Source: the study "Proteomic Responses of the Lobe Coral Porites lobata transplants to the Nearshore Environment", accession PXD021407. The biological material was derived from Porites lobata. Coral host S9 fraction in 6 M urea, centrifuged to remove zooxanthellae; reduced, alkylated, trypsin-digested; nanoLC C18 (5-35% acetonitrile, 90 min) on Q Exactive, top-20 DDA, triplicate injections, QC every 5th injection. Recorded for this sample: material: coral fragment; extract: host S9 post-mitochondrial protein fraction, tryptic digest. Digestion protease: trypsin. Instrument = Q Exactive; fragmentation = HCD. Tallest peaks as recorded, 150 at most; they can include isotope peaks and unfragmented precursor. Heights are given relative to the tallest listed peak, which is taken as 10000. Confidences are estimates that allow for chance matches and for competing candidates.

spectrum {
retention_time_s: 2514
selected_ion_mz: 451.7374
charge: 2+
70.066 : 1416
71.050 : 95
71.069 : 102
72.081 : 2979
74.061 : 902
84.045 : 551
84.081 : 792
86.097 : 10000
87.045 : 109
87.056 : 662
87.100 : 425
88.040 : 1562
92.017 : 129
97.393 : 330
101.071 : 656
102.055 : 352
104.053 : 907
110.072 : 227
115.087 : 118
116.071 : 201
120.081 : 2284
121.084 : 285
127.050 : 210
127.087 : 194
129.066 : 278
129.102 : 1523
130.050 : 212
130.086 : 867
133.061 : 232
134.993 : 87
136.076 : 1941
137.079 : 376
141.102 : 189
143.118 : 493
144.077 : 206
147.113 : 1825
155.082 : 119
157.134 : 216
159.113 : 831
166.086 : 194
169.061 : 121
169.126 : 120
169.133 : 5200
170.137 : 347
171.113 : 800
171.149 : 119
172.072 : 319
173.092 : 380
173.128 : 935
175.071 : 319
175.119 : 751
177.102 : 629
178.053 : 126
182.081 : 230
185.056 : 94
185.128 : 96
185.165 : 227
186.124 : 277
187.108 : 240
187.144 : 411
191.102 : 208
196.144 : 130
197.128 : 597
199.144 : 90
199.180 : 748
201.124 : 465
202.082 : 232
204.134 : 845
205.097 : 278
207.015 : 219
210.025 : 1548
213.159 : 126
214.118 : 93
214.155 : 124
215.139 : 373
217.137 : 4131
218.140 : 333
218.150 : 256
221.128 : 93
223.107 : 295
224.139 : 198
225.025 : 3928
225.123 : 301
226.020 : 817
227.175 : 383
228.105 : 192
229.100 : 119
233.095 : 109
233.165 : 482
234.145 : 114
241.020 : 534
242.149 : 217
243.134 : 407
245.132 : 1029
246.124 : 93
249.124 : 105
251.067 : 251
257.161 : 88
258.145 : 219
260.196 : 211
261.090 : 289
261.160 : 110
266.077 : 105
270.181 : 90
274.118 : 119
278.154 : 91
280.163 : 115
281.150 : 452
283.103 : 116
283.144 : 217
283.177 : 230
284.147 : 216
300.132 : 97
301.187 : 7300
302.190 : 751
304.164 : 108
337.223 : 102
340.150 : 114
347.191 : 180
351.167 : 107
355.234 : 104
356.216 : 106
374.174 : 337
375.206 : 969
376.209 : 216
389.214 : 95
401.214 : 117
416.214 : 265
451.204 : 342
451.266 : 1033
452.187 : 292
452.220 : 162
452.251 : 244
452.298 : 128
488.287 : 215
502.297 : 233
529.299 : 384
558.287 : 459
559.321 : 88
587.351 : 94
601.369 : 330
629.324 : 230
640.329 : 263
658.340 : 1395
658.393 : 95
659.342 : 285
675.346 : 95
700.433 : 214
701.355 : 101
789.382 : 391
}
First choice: LMELDPGK (almost certain)
PTMs: none
Elemental formula: C39H67N9O13S
Error: +2.6 ppm
Matched intensity: 44%
Backbone bonds with an ion: 7 of 7
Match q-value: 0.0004
Protein match: acetyl-CoA C-acetyltransferase (PLOB_00049187, A0ABN8PX02)
Protein's organism: Porites lobata
Neutral mass: 901.460 Da
Order not shown by the fragments: none
Interpreted peaks: immonium L/I (86.097) | y3 (301.187) | a2 (217.137) | y1 (147.113) | immonium D (88.040) | y1-H2O (129.102) | immonium P (70.066) | y6 (658.340) | b2 (245.132) | immonium M (104.053) | y1-NH3 (130.086) | y2 (204.134) | immonium K-NH3 (84.081) | y3 M+1 (302.190) | immonium E-H2O (84.045) | immonium L/I M+1 (87.100) | y7 (789.382) | y5 (529.299) | immonium E (102.055) | b3 (374.174) | a2 M+1 (218.140) | y6 M+1 (659.342) | y2-H2O (186.124) | y4 (416.214) | y6-H2O (640.329) | y2-NH3 (187.108) | y3-H2O (283.177) | immonium P M+1 (71.069)